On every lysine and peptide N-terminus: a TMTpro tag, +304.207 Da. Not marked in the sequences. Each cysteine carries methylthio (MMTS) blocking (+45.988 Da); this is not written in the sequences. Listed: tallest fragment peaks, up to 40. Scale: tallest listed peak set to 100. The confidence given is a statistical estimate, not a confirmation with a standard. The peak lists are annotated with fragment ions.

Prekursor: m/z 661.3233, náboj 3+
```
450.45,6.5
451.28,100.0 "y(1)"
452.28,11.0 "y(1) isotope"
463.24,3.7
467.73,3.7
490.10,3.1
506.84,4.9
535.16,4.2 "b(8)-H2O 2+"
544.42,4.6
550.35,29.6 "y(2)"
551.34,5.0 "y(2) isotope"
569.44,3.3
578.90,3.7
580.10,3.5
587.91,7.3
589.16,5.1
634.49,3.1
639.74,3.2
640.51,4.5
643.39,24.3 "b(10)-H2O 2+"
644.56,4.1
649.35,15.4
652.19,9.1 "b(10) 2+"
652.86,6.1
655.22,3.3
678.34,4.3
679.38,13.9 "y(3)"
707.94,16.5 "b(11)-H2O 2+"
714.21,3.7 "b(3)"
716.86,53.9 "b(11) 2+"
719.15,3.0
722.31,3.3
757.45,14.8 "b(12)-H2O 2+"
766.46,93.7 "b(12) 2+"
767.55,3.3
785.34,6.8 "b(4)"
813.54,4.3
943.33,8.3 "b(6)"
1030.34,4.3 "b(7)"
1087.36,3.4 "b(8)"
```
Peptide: ECMAGTSGSEEVK
P(correct): 99%
Precursor error: +1.5 ppm
Matched intensity: 79%
Bond coverage: 8 of 12
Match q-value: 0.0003
Protein match: Kinectin (KTN1, Q86UP2)
Species: Homo sapiens
Order not fixed by the main ion series: E1-M3, G5-T6, S9-E10

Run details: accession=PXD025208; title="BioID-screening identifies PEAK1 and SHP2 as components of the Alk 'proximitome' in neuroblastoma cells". Origin (species): Homo sapiens. Sample conditions: strain: neuroblastoma cell line expressing inducible ALK-BirA*; material: cells; extract: streptavidin pull-down of biotinylated proteins. Enzymatic digestion was performed using trypsin. Instrument and fragmentation method: Orbitrap Fusion Lumos, CID. Fragments were measured at unit resolution, so match them within 0.5 m/z.